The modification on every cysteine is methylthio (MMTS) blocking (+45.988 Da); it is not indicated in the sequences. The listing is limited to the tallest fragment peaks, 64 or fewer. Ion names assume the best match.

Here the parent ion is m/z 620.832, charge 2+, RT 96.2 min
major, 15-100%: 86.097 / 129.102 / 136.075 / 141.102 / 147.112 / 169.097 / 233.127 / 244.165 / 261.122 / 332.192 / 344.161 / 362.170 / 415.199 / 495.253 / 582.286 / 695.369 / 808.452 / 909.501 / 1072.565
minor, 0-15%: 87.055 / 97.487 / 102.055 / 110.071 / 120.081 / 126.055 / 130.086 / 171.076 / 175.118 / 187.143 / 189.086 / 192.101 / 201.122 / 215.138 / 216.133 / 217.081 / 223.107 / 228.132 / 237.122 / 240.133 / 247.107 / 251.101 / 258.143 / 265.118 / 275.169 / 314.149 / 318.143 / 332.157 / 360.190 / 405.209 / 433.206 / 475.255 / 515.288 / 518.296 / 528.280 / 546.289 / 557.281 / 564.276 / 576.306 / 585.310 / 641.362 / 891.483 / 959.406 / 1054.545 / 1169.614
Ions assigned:
86.097 immonium L/I
129.102 y1-H2O
130.086 y1-NH3
136.075 immonium Y
141.102 a2
147.112 y1
169.097 b2
187.143 int(TL-CO)
201.122 int(LS)
215.138 int(TL)
223.107 int(SY-CO)
233.127 int(PY-CO)
237.122 int(YT-CO)
247.107 int(YT-H2O)
251.101 int(SY)
258.143 y2-NH3
261.122 int(PY)
265.118 int(YT)
275.169 y2
314.149 b3-H2O
332.157 b3
332.192 y3
344.161 int(PYT-H2O)
362.170 int(PYT)
405.209 a4
415.199 b4-H2O
433.206 b4
475.255 int(PYTL)
495.253 y4
518.296 a5
528.280 b5-H2O
546.289 b5
564.276 y5-H2O
576.306 y10-H2O++
582.286 y5
585.310 y10++
641.362 b6-H2O
695.369 y6
808.452 y7
891.483 y8-H2O
909.501 y8
1054.545 y9-H2O
1072.565 y9
1169.614 y10
Proposed peptide: APYTLLSYGQK, 99%
Modified residues: none
Formula: C58H89N13O17
Matched intensity: 89%
Bonds covered: 10 of 10
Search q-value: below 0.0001
Organism: Saccharomyces cerevisiae
Order taken from the database: none

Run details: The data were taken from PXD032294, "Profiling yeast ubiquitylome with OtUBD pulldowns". The sample analysed here came from Saccharomyces cerevisiae. Sample details: material: whole cell lysate, affinity pulldown eluate; medium: YPD; time: mid-exponential phase. Proteins were digested with trypsin. MS instrument: Q Exactive.